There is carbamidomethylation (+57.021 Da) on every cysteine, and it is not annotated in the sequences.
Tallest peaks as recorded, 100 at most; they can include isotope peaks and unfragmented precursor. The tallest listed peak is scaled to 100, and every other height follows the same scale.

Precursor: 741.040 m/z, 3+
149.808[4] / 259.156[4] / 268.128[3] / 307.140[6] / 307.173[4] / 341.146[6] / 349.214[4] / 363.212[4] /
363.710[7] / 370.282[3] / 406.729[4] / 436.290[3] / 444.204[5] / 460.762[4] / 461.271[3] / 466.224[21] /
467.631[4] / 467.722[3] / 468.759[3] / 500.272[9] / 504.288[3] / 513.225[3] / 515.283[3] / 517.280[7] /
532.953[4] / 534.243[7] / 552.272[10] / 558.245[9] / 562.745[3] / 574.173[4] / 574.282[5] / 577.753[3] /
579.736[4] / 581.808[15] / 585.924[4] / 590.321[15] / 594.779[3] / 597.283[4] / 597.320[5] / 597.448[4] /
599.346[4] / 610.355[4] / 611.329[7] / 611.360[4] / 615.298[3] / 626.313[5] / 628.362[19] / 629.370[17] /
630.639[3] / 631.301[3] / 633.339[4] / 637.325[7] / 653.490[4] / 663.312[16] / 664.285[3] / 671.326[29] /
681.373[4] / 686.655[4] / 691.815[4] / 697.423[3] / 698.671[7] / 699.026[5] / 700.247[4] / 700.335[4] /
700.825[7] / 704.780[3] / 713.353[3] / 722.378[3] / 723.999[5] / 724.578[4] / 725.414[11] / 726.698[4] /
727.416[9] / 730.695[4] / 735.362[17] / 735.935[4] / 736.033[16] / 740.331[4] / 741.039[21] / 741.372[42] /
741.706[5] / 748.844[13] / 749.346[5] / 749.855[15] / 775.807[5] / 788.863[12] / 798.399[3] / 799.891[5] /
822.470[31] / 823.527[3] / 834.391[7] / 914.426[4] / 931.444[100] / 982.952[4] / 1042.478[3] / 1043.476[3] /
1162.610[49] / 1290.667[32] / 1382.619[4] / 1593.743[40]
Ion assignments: 307.140 [y2+ +CK] | 444.204 [y3+ +H] | 558.245 [y4+ +N] | 671.326 [y5+ +I] | 834.391 [y6+ +Y] | 931.444 [y7+ +P] | 466.224 [y7++] | 594.779 [y9++ +EQ] | 700.335 [y11++ +PN] | 748.844 [y12++ +P] | 1593.743 [y13+ +P] | 982.952 [y16++ +EEL] | 515.283 [b4+] | 628.362 [b5+ +L] | 725.414 [b6+ +P] | 363.212 [b6++] | 822.470 [b7+ +P] | 517.280 [b9++ +PN] | 1162.610 [b10+ +E] | 581.808 [b10++] | 1290.667 [b11+ +Q] | 914.426 [y7-NH3+] | 1042.478 [y8-NH3+] | 1382.619 [y11-NH3+] | 691.815 [y11-NH3++] | 788.863 [y13-NH3++] | 610.355 [b5-H2O+] | 611.329 [b5-NH3+] | 637.325 [b11-NH3++] | 697.423 [a6+] | 735.362 [prec-NH3+++] | 741.039 [prec+++] | 341.146 [internal-PNE] | 500.272 [internal-KEEL] | 663.312 [internal-PPPNEQ] | 741.372 [prec+++ 13C] | 741.706 [prec+++ 13C2] | 749.346 [y12++ 13C] | 1043.476 [y8-NH3+ 13C]
Peptide: KKEELPPPNEQPYINHCK
Probability: 99%
Modified residues: only the fixed ones
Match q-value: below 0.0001

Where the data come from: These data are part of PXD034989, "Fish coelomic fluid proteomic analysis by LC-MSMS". Peptides were generated by digestion with trypsin. Mass spectrometer: timsTOF Pro.